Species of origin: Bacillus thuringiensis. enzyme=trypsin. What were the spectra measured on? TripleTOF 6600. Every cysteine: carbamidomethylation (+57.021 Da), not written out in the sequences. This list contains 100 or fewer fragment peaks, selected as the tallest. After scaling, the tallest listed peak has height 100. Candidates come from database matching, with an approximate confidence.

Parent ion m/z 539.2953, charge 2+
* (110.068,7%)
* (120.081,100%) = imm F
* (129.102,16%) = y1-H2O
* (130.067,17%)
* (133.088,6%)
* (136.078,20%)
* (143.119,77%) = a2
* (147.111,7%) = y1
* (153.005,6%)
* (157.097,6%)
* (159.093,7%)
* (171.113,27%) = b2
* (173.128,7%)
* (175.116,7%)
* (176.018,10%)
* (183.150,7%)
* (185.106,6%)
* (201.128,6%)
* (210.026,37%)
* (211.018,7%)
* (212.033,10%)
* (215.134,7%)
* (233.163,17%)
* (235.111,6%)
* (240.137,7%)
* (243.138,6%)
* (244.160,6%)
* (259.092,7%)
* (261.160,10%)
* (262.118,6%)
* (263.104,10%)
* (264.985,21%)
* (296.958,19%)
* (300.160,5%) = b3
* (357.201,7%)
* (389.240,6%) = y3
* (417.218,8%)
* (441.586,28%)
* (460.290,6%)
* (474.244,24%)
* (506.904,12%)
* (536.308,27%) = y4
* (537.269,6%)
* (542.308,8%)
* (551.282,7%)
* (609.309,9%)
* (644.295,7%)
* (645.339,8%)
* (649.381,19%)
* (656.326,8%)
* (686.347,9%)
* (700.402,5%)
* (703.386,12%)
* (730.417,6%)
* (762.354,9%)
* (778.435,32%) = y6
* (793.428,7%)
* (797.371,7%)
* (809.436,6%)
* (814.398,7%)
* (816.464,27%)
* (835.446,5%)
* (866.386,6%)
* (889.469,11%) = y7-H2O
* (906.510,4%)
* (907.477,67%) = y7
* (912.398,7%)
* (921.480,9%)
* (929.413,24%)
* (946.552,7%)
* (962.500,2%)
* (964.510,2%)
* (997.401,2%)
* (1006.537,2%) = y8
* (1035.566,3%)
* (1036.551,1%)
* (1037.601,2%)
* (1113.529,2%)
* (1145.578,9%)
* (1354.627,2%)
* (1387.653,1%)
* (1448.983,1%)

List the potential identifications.
1. AVEEIFELK (confident)

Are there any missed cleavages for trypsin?
Count: 0.

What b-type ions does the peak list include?
b2 and b3.

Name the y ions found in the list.
y1, y3, y4, y6, y7 and y8.